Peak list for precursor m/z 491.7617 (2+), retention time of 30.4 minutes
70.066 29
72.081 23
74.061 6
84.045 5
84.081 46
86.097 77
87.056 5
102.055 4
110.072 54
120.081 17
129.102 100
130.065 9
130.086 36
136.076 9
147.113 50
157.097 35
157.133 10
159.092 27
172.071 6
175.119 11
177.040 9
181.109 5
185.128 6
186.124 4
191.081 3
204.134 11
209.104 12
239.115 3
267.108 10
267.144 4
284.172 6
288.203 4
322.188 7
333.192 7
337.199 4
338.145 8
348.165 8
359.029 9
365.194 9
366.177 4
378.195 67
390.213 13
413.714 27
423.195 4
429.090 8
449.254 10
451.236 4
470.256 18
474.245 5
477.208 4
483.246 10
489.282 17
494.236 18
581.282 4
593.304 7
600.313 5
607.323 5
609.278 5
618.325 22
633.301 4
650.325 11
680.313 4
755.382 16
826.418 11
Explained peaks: y1 at 147.113; y2 at 333.192; y3 at 390.213; y4 at 489.282; y5 at 618.325; y6 at 755.382; y6++ at 378.195; y7 at 826.418; y7++ at 413.714; b1 at 157.097; b3 at 365.194; b4 at 494.236; b5 at 593.304; b6 at 650.325; y1-NH3 at 130.086; y5-H2O at 600.313; a1 at 129.102; a3 at 337.199; prec-NH3++ at 483.246; AH-CO internal at 181.109; AH internal at 209.104; HE-CO internal at 239.115; HE internal at 267.108; AHE internal at 338.145; HEV-H2O internal at 348.165; HEV internal at 366.177; HEVG internal at 423.195; immonium V at 72.081; immonium E-H2O at 84.045; immonium K-NH3 at 84.081; immonium L/I at 86.097; immonium E at 102.055; immonium H at 110.072; immonium W at 159.092
Peptide call: (carb)-LAHEVGWK
Confidence in the match: probable, 90%
PTMs: carbamylation on the N-terminus
Chemical formula: C45H67N13O12
Calculated monoisotopic mass: 981.5032 Da
Share of listed intensity explained: 76%
Backbone bonds with an ion: 7 of 7
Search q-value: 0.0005

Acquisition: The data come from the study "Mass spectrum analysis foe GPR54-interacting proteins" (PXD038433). Organism(s): Mus musculus. Conditions of this sample: strain: RAW264.7; material: macrophage cell line whole-cell lysate; time: 20 minutes; extract: anti-Gpr54 immunoprecipitation, on-bead tryptic digest. Protein digestion was performed with trypsin. The mass spectrometer used was Q Exactive, with HCD as the fragmentation method.